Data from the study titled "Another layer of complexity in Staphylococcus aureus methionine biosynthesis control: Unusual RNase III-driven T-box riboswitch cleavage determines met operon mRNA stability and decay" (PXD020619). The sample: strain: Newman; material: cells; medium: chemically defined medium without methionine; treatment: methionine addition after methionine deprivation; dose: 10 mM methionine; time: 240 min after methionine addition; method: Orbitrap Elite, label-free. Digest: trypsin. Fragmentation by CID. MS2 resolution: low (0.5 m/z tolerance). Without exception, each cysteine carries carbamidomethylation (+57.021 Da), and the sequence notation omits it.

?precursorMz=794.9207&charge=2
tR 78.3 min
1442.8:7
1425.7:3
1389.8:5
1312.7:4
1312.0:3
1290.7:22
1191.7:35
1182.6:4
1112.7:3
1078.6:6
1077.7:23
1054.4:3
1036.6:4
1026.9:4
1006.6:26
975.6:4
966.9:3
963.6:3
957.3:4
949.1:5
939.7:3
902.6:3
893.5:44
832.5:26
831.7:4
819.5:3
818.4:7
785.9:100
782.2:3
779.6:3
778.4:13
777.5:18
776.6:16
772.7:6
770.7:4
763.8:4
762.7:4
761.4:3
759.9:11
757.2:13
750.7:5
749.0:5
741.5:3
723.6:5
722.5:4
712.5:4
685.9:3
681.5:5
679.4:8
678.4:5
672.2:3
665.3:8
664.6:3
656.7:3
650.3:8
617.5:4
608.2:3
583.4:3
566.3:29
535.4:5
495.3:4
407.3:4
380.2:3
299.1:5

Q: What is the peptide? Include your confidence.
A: QAVVNAIDQDQFIK
ID confidence: 0.99
Close rivals: none

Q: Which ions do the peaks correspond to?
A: 407.3: y3; 535.4: y4; 650.3: y5; 778.4: y6; 893.5: y7; 1006.6: y8; 1077.7: y9; 1191.7: y10; 1290.7: y11; 1389.8: y12; 299.1: b3; 583.4: b6; 1182.6: b11; 761.4: y6-NH3; 380.2: b4-H2O; 495.3: b5-NH3; 566.3: b6-NH3; 678.4: b7-H2O; 679.4: b7-NH3; 1036.6: b10-H2O; 1312.7: b12-NH3; 1425.7: b13-NH3; 785.9: p-H2O++; 779.6: y6 isotope; 1078.6: y9 isotope

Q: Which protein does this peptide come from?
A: RGD-containing lipoprotein (rlp, A0A0H3KA58), residues 542 to 555.

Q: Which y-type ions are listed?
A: y3, y4, y5, y6, y7, y8, y9, y10, y11 and y12.

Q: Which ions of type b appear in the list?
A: b3, b6 and b11.